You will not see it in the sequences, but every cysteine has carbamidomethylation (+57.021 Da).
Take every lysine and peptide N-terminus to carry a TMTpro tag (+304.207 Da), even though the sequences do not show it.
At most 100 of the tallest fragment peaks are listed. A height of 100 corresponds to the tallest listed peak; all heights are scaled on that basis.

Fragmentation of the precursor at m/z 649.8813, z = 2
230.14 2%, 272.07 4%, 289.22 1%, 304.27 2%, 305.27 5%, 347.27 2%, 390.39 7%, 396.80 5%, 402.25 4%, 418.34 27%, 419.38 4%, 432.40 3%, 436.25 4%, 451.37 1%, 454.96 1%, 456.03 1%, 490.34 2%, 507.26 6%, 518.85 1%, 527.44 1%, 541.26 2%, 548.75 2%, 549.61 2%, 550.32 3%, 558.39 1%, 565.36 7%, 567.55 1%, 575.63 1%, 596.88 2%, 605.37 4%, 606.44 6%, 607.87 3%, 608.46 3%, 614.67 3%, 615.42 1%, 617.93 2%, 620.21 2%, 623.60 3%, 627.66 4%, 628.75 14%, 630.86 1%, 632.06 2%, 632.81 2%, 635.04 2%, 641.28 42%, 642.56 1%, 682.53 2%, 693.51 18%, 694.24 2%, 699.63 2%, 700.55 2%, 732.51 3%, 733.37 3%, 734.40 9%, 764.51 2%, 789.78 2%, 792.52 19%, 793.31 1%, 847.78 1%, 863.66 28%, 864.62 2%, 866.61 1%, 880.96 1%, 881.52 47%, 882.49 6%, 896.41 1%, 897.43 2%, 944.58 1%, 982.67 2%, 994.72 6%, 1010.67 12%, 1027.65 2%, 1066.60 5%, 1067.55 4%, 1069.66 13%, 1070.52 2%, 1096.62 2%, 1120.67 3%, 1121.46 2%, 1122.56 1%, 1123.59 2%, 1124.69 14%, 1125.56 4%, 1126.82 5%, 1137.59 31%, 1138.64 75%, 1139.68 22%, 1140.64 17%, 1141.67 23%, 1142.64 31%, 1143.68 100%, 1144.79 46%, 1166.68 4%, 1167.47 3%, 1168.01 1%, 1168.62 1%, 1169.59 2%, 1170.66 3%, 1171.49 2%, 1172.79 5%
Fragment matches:
| m/z | ion |
|---|---|
| 436.25 | y3 |
| 507.26 | y4 |
| 606.44 | y5 |
| 734.40 | y6 |
| 881.52 | y7 |
| 418.34 | b1 |
| 565.36 | b2 |
| 693.51 | b3 |
| 792.52 | b4 |
| 863.66 | b5 |
| 1010.67 | b6 |
| 1124.69 | b7 |
| 490.34 | y4-NH3 |
| 390.39 | a1 |
| 764.51 | a4 |
| 641.28 | precursor-H2O++ |
| 419.38 | b1 isotope |
| 864.62 | b5 isotope |
| 882.49 | y7 isotope |
| 1125.56 | b7 isotope |
Candidate: LFQVAFNR
Certainty: 99%
Other contenders: none found
PTMs: only the fixed ones
Chemical formula: C55[13C]7H96N14[15N]2O14
Monoisotopic mass: 1297.7467 Da
Bond coverage: 7 of 7
Protein: Cytoplasmic dynein 1 heavy chain 1 (Dync1h1, Q9JHU4)
Residues: 3861-3868
Observed mass: 1297.748 Da
Termini: one end was not made by the enzyme
Order not shown by the fragments: none

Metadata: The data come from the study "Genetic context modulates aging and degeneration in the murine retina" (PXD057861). The sample derives from Mus musculus. Half retinas extracted in methanol:acetonitrile:water, protein pellets resolubilized, reduced, alkylated, trypsin digested, C18 cleaned, TMTpro 16-plex labelled with pooled carrier; nanoLC 180 min on Orbitrap Eclipse with FAIMS, SPS MS3 real-time search, positive mode. Digestion of the proteins employed trypsin. Fragmentation: CID; instrument: Orbitrap Eclipse. Low-resolution MS/MS; allow 0.5 m/z on fragment masses.